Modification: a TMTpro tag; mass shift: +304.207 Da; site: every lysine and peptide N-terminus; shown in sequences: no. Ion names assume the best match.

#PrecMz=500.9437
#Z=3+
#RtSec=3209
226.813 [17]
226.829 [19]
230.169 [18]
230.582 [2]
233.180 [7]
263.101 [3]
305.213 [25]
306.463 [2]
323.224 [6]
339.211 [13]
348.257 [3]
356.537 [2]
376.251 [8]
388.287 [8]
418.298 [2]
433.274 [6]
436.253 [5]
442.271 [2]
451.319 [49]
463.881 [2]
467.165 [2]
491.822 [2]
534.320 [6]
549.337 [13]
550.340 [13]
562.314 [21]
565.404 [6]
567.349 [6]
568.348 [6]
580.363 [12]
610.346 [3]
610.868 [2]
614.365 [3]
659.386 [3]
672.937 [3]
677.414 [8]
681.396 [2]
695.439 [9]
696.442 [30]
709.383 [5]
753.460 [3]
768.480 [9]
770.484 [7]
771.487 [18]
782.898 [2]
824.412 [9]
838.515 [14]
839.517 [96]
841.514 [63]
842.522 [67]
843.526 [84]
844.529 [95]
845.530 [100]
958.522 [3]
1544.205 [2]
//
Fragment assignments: 305.213 is cleaved tag, 339.211 is y3++, 348.257 is a1, 376.251 is b1, 433.274 is b2, 451.319 is y1, 534.320 is a3, 562.314 is b3, 580.363 is y2, 677.414 is y3, 709.383 is b4, 824.412 is b5
Best hit: AGEFDPEK [99%]
Modified residues: only the fixed ones
Molecular formula: C55[13C]14H107N11[15N]4O21
Calculated monoisotopic mass: 1499.8117 Da
Mass error: -1.6 ppm
Explained intensity: 18%
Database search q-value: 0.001
Observed mass: 1499.809 Da

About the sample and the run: The digesting enzyme was trypsin. The instrument in this experiment was Orbitrap Fusion Lumos.